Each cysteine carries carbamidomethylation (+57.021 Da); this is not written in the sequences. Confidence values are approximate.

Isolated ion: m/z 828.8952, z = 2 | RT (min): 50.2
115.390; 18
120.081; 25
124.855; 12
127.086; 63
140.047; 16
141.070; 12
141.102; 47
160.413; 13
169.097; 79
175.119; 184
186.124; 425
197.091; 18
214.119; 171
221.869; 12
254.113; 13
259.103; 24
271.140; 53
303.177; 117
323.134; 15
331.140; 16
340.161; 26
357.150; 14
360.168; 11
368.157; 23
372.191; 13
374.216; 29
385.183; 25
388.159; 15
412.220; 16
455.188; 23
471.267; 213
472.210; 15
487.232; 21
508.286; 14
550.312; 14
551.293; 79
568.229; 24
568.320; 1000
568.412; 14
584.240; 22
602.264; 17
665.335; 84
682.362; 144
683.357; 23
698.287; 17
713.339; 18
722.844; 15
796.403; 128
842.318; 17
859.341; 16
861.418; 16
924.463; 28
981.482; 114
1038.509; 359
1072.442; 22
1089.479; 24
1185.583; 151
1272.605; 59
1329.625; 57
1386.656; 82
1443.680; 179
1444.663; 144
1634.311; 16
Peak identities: 175.119 (y1 +R) | 303.177 (y2 +Q) | 374.216 (y3 +A) | 471.267 (y4 +P) | 568.320 (y5 +P) | 682.362 (y6 +N) | 796.403 (y7 +N) | 924.463 (y8 +Q) | 981.482 (y9 +G) | 1038.509 (y10 +G) | 1185.583 (y11 +F) | 1272.605 (y12 +S) | 1329.625 (y13 +G) | 1386.656 (y14 +G) | 1443.680 (y15 +G) | 214.119 (b2 +NV) | 271.140 (b3 +G) | 385.183 (b5 +GG) | 472.210 (b6 +S) | 1089.479 (b12) | 551.293 (y5-NH3) | 665.335 (y6-NH3) | 713.339 (y15-H2O++) | 197.091 (b2-NH3) | 254.113 (b3-NH3) | 368.157 (b5-NH3) | 455.188 (b6-NH3) | 602.264 (b7-NH3) | 1072.442 (b12-NH3) | 186.124 (a2) | 141.102 (int. PA-CO) | 169.097 (int. PA) | 259.103 (int. GGGS) | 357.150 (int. QNN) | 120.081 (imm F)
Sequence: NVGGGSFGGQNNPPAQR [almost certain]
Mods: none
Error: -0.4 ppm
Share of listed intensity explained: 86%
Cleavages seen: 15 of 16
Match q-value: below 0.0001
From protein: Replication protein A subunit (NEMVEDRAFT_v1g171280, A7SJL0)
Protein's organism: Nematostella vectensis
Observed mass: 1655.776 Da
Residues the ladder does not order: N1-V2

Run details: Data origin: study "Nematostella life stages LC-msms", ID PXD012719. Biological source: Nematostella vectensis. The peptides come from proteins digested with trypsin. The peptide ions were fragmented by HCD; the mass spectrometer was Q Exactive.